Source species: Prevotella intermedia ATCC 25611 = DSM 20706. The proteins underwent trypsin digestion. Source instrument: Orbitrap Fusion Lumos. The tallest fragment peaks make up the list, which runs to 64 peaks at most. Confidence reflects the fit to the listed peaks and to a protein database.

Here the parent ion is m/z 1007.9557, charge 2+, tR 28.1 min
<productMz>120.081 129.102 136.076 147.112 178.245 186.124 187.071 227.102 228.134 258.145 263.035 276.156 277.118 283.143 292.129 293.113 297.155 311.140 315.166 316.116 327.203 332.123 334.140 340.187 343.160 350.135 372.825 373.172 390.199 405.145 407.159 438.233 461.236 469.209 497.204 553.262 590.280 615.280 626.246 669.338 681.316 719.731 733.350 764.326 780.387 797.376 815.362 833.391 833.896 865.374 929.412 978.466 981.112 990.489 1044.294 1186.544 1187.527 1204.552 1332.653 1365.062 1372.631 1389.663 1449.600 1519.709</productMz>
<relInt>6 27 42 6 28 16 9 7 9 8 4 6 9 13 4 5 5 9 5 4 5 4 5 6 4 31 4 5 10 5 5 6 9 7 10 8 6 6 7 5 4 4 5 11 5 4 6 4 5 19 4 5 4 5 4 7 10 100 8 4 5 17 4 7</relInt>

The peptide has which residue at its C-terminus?
Lysine, i.e. K.

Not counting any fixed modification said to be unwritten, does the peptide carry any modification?
Yes. Mods: propionamide on C12.

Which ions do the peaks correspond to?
{"y1 +K": 147.112, "y2 +E": 276.156, "y3 +N": 390.199, "y4 +A": 461.236, "y5 +E": 590.280, "y6 +C[Propionamide]": 764.326, "y7 +T": 865.374, "y10 +PEI": 1204.552, "y11 +K": 1332.653, "y12 +G": 1389.663, "y14^2 +FE": 833.391, "b2 +GE": 187.071, "b3 +Y": 350.135, "b4 +F": 497.204, "b5 +E": 626.246, "y1-18": 129.102, "y2-18": 258.145, "y3-17": 373.172, "y10-18": 1186.544, "y10-17": 1187.527, "y12-17": 1372.631, "b3-18": 332.123, "a4": 469.209, "GK internal": 186.124, "PE internal": 227.102, "FE internal": 277.118, "YF-28 internal": 283.143, "EY internal": 293.113, "EGK-18 internal": 297.155, "YF internal": 311.140, "EGK internal": 315.166, "FEG internal": 334.140, "PEI internal": 340.187, "TC[Propionamide]E internal": 405.145, "PEITC[Propionamide] internal": 615.280, "imm. F": 120.081, "imm. Y": 136.076, "y14^2 iso1": 833.896}

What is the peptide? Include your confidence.
GEYFEGKPEITC[Propionamide]EANEK
Est. probability: 0.90
Close rivals: -

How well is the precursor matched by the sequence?
Theoretical m/z 1007.9568; mass error -1.1 ppm.

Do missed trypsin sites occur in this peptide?
Count: 0.